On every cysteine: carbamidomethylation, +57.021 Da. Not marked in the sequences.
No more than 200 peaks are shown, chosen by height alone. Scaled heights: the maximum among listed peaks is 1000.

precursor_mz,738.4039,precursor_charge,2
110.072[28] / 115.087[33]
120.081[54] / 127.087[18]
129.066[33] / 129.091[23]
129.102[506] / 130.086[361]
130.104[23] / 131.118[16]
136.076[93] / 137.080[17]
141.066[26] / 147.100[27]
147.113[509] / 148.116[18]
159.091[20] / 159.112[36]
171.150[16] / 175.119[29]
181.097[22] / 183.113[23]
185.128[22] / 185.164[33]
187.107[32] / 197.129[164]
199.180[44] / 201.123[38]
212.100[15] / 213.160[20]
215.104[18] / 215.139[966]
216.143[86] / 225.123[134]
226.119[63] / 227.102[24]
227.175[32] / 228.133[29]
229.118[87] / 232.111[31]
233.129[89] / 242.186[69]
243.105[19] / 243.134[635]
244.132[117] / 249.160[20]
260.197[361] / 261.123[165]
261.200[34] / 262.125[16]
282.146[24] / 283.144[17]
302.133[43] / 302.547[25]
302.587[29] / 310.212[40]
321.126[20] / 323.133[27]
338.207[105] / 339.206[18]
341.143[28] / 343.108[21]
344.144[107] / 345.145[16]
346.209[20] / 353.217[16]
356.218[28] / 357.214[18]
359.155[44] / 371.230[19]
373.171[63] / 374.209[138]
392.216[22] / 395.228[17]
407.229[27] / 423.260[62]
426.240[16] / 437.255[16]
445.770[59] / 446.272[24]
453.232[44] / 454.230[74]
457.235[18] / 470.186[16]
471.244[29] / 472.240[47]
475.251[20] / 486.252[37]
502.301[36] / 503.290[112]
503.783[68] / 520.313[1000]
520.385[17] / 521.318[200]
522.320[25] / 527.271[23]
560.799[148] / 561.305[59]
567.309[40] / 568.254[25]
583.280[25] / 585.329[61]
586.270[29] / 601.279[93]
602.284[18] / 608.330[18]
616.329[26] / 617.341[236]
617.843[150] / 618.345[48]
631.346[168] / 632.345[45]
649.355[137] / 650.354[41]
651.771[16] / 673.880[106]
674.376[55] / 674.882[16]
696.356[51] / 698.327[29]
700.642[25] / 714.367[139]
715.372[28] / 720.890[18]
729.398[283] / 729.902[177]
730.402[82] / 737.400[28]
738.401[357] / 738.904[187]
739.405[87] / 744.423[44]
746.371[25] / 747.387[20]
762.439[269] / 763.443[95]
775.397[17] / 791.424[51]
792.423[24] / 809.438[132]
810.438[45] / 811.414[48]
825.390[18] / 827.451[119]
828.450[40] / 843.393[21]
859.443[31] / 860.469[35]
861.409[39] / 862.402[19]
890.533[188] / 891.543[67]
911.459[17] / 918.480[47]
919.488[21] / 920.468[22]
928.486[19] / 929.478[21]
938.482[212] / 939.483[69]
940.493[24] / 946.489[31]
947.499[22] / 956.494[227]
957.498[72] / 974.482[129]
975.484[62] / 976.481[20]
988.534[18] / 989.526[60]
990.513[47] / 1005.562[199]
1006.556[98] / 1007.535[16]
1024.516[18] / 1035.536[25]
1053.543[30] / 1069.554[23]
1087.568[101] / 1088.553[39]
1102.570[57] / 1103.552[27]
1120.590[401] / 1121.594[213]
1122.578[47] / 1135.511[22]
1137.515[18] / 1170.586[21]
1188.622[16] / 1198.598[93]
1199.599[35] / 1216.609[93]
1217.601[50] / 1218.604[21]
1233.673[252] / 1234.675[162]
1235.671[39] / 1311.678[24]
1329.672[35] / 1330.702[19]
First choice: Q[Deamidated]LLDDKLEPYLK
How sure: 0.99
Elemental formula: C68H110N14O22 | Calculated monoisotopic mass: 1474.7919 Da | Matched intensity: 78% | Taxon: Tenebrio molitor | Neutral mass: 1474.793 Da
Labelled peaks: 129.102: y1-H2O, 130.086: y1-NH3, 130.104: y1-H2O 13C, 136.076: imm. Y, 137.080: imm. Y 13C, 147.113: y1, 148.116: y1 13C, 199.180: internal LL-CO, 201.123: internal LD-CO, 215.139: a2, 216.143: a2 13C, 225.123: b2-H2O, 227.102: internal EP, 227.175: internal LL, 229.118: internal LD, 233.129: internal PY-CO, 242.186: y2-H2O, 243.134: b2, 260.197: y2, 261.123: internal PY, 261.200: y2 13C, 262.125: internal PY 13C, 338.207: b3-H2O, 344.144: internal LDD, 345.145: internal LDD 13C, 353.217: internal KLE-H2O, 356.218: b3, 357.214: internal DKL, 359.155: internal DDK, 371.230: internal KLE, 374.209: internal PYL, 423.260: y3, 437.255: y7-NH3^2+, 445.770: y7^2+, 446.272: y7^2+ 13C, 453.232: b4-H2O, 471.244: b4, 472.240: internal LDDK, 486.252: internal DKLE, 502.301: y4-H2O, 520.313: y4, 521.318: y4 13C, 522.320: y4 13C2, 527.271: b9^2+, 560.799: y9^2+, 561.305: y9^2+ 13C, 586.270: b5, 608.330: y10-H2O^2+, 617.341: y10^2+, 617.843: y10^2+ 13C, 618.345: y10^2+ 13C2, 631.346: y5-H2O, 632.345: y5-H2O 13C, 649.355: y5, 650.354: y5 13C, 673.880: y11^2+, 674.376: y11^2+ 13C, 674.882: y11^2+ 13C2, 696.356: b6-H2O, 714.367: b6, 715.372: b6 13C, 729.398: precursor-H2O^2+, 729.902: precursor-H2O^2+ 13C, 730.402: precursor-H2O^2+ 13C2, 738.401: precursor^2+, 738.904: precursor^2+ 13C, 739.405: precursor^2+ 13C2, 744.423: y6-H2O, 762.439: y6, 763.443: y6 13C, 809.438: b7-H2O, 810.438: b7-H2O 13C, 827.451: b7, 828.450: b7 13C, 890.533: y7, 891.543: y7 13C, 938.482: b8-H2O, 939.483: b8-H2O 13C, 940.493: b8-H2O 13C2, 956.494: b8, 957.498: b8 13C, 988.534: y8-NH3, 1005.562: y8, 1006.556: y8 13C, 1035.536: b9-H2O, 1053.543: b9, 1102.570: y9-H2O, 1103.552: y9-NH3, 1120.590: y9, 1121.594: y9 13C, 1198.598: b10-H2O, 1199.599: b10-H2O 13C, 1216.609: b10, 1233.673: y10, 1234.675: y10 13C, 1235.671: y10 13C2, 1311.678: b11-H2O

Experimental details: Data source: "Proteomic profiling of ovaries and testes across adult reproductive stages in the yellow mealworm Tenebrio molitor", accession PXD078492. Sample from Tenebrio molitor. Digestion was done with trypsin. Instrument used: Q Exactive HF. Fragmentation used: HCD.